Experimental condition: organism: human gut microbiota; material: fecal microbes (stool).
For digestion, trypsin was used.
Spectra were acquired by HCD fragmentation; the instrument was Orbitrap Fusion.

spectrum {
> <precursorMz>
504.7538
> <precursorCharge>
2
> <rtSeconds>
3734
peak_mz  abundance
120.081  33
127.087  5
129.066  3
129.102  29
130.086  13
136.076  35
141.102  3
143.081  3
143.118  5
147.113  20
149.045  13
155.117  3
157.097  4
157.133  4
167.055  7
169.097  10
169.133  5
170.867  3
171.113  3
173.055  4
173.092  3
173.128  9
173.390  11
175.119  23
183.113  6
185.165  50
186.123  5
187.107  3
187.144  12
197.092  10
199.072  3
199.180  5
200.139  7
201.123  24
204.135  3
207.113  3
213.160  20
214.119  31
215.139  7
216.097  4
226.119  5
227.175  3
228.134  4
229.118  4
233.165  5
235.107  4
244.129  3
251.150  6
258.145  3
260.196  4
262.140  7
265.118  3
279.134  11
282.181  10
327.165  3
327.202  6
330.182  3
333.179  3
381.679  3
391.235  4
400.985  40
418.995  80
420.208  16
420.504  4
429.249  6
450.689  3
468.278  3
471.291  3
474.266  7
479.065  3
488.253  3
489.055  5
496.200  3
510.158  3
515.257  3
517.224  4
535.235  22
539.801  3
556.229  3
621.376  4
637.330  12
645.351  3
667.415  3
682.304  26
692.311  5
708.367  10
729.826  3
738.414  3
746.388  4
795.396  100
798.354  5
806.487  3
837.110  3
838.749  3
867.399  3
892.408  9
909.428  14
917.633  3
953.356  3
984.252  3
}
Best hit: VNLFDSADK [high]
Mods: none; Molecular formula: C44H69N11O16; Monoisotopic mass: 1007.4924 Da; Precursor mass error: +0.7 ppm; Intensity explained: 27%; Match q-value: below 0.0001; Measured neutral mass: 1007.493 Da
Annotation: {"imm(F)": 120.081, "y1-H2O": 129.102, "y1-NH3": 130.086, "y1": 147.113, "a2": 186.123, "b2-NH3": 197.092, "b2": 214.119, "y2-H2O": 244.129, "y2": 262.140, "b3": 327.202, "y3": 333.179, "y4": 420.208, "b4": 474.266, "y5-H2O": 517.224, "y5": 535.235, "y6": 682.304, "y8-NH3": 892.408, "y8": 909.428}